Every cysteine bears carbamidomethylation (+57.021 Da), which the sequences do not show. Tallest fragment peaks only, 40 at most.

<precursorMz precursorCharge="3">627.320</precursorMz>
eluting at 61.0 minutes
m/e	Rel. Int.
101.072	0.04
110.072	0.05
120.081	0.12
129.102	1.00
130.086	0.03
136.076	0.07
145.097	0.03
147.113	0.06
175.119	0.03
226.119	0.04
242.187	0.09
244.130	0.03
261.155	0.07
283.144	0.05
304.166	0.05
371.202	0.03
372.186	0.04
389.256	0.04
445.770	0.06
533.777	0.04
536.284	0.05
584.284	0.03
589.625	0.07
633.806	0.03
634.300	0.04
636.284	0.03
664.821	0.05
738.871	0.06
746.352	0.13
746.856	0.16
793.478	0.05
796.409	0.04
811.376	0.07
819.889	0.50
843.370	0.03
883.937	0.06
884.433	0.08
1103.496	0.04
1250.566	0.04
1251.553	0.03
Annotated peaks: 147.113 is y1, 261.155 is y2, 536.284 is y4, 796.409 is y6, 533.777 is y8(2+), 664.821 is y10(2+), 746.352 is y11(2+), 819.889 is y12(2+), 883.937 is y13(2+), 589.625 is y13(3+), 242.187 is b2, 389.256 is b3, 129.102 is y1-18, 130.086 is y1-17, 244.130 is y2-17, 371.202 is y3-18, 372.186 is y3-17, 811.376 is y12-17(2+), 101.072 is imm(Q), 120.081 is imm(F), 136.076 is imm(Y), 746.856 is y11(2+) M+1, 884.433 is y13(2+) M+1
Candidate sequences:
#1 IKFYFDRNPYFQNK - near certain, 99%
Modified residues: none
Calculated mass: 1878.9417 Da
Explained intensity: 80%
Bond coverage: 9 of 13
Protein's organism: Homo sapiens
Observed mass: 1878.938 Da
Stretches of unproven order: F5-D6, R7-N8, P9-Y10, F11-Q12

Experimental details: Organism: Homo sapiens. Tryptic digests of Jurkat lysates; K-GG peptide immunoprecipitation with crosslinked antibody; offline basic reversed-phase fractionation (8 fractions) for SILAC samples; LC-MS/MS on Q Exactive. Recorded for this sample: strain: Jurkat; extract: K-GG peptide immunoprecipitation; method: SILAC triple labelling (light/medium/heavy), basic reversed-phase fractionation; fraction: basic reversed-phase fraction 7. Protease used: trypsin. Fragmentation was carried out by HCD.